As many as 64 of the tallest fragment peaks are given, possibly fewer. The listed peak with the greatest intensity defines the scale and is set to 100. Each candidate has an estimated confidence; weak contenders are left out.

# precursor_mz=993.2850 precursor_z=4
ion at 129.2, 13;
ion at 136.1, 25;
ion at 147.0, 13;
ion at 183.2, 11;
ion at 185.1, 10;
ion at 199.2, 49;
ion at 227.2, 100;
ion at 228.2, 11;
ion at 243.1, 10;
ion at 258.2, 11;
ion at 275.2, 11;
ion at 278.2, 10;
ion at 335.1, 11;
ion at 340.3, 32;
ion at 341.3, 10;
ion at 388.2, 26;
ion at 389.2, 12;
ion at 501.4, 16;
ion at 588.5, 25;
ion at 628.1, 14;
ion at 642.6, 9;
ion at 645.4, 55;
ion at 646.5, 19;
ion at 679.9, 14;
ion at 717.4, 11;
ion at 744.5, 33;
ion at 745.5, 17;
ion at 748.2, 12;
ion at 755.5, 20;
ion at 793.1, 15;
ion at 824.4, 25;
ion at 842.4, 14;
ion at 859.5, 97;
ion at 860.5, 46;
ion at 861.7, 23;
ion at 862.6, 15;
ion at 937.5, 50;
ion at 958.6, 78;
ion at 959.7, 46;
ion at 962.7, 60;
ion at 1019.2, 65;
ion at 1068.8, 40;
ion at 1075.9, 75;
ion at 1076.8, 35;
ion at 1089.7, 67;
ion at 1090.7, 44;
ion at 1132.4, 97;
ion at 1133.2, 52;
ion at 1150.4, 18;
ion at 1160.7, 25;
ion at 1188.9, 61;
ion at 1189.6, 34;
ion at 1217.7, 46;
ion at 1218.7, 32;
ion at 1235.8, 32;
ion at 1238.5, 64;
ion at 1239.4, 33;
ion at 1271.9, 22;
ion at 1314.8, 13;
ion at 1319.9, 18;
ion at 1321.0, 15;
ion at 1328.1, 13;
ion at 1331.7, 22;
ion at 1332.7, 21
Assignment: LLLPTPTIKQESKDGEENVGLIVYN[+0.9840]GAMVDVGSLLQK, low; alternatively LLLPTPTIKQ[+0.9840]ESKDGEENVGLIVYNGAMVDVGSLLQK, very low; alternatively LLLPTPTIKQESKDGEENVGLIVYNGAMVDVGSLLQK via the M+1 peak, very low; alternatively LLLPTPTIKQESKDGEEN[+0.9840]VGLIVYNGAMVDVGSLLQK, very low
Source protein: Cell division cycle and apoptosis regulator protein 1 (Ccar1, Q8CH18); Position in protein: 1000-1036; Organism: Mus musculus; Neutral mass: 3969.111 Da
Matched peaks for the first candidate: 129.2: y1-H2O, 136.1: Imm-Y, 147.0: y1, 199.2: a2, 227.2: b2, 258.2: y2-NH3, 275.2: y2, 340.3: b3, 388.2: y3, 501.4: y4, 588.5: y5, 645.4: y6, 646.5: y6 iso1, 744.5: y7, 745.5: y7 iso1, 755.5: b21+++, 793.1: b22+++, 842.4: y8-NH3, 859.5: y8, 860.5: y8 iso1, 937.5: b26+++, 958.6: y9, 959.7: y9 iso1, 1075.9: b20++, 1089.7: y10, 1090.7: y10 iso1, 1132.4: b21++, 1160.7: y11, 1188.9: b22++, 1217.7: y12, 1218.7: y12 iso1, 1238.5: b23++, 1314.8: y13-H2O, 1319.9: b24++, 1332.7: y13

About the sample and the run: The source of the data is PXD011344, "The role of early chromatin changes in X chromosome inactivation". The sample analysed here came from Mus musculus. Sample details: strain: TX1072 female embryonic stem cell line or derived clone; material: embryonic stem cell nuclear extract; extract: anti-FLAG immunoprecipitation, on-bead digest. Proteolysis: trypsin. For these measurements the instrument was Orbitrap Fusion and fragmentation was done by HCD. Fragment m/z values are accurate only to about 0.5.